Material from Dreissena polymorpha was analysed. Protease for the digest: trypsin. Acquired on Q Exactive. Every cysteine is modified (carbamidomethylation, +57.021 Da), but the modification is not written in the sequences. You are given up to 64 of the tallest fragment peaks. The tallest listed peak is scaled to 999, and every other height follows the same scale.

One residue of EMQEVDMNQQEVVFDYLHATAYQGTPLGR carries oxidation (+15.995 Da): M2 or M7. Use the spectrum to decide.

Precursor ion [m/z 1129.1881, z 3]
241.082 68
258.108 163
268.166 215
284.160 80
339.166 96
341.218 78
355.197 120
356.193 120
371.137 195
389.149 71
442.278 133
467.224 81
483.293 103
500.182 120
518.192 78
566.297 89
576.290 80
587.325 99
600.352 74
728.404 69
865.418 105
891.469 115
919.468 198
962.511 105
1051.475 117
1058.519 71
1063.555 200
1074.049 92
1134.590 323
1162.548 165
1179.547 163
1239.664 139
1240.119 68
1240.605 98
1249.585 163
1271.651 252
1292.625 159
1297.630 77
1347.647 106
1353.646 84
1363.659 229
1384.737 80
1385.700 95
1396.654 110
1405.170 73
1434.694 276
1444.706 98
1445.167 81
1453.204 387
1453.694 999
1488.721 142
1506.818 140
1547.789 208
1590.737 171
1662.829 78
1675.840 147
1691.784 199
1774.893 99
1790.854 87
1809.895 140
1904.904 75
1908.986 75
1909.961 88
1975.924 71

Evidence: b3 at 389.149, b4 at 518.192 and y25 2+ at 1434.694. Fits M7. Does not fit M2. It sits on M7: EMQEVDM[+15.9949]NQQEVVFDYLHATAYQGTPLGR.

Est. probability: 98%
Labelled peaks: 268.166 int PLG, 356.193 y7-NH3 2+, 371.137 b3-H2O, 389.149 b3, 442.278 y4, 500.182 b4-H2O, 518.192 b4, 600.352 y6, 728.404 y7, 891.469 y8, 962.511 y9, 1063.555 y10, 1134.590 y11, 1271.651 y12, 1384.737 y13, 1434.694 y25 2+, 1547.789 y14, 1662.829 y15, 1809.895 y16